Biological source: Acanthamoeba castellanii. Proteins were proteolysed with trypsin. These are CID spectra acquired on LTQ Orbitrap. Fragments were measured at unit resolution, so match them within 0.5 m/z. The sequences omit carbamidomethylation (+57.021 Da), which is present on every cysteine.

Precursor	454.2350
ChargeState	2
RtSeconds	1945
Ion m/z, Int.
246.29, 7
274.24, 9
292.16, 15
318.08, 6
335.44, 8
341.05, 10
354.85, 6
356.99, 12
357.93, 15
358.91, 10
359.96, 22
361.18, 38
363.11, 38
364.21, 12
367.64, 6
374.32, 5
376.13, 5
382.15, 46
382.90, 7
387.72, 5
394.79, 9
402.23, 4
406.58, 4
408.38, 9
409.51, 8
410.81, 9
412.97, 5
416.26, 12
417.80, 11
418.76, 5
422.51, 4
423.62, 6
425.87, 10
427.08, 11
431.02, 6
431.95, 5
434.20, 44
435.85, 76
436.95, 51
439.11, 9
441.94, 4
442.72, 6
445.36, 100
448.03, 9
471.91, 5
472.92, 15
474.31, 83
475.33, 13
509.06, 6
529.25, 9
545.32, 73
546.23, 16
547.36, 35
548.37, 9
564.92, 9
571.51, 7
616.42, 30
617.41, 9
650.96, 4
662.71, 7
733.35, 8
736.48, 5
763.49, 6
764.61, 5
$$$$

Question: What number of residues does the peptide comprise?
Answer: Number of residues: 9.

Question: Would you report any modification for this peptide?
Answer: The answer is no.

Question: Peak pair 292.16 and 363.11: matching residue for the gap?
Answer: The step is 70.95; alanine (A) has residue mass 71.04 and matches it.

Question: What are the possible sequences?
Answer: GSFAALDAR, 0.99

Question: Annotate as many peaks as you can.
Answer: 246.29 (y2), 274.24 (b3-H2O), 292.16 (b3), 361.18 (y3), 363.11 (b4), 364.21 (b4 isotope), 382.15 (y7²⁺), 416.26 (b5-H2O), 425.87 (y8²⁺), 434.20 (b5), 445.36 (precursor-H2O²⁺), 474.31 (y4), 475.33 (y4 isotope), 529.25 (b6-H2O), 545.32 (y5), 546.23 (y5 isotope), 547.36 (b6), 548.37 (b6 isotope), 616.42 (y6), 617.41 (y6 isotope), 733.35 (b8), 763.49 (y7)

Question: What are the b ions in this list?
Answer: b3, b4, b5, b6 and b8.

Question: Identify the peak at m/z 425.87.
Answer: Ion: y8²⁺. m/z: 425.87. Corresponds to the last 8 residues (SFAALDAR), charge 2+.

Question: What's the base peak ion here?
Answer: That's precursor-H2O²⁺ at m/z 445.36, in other words the whole peptide after loss of water.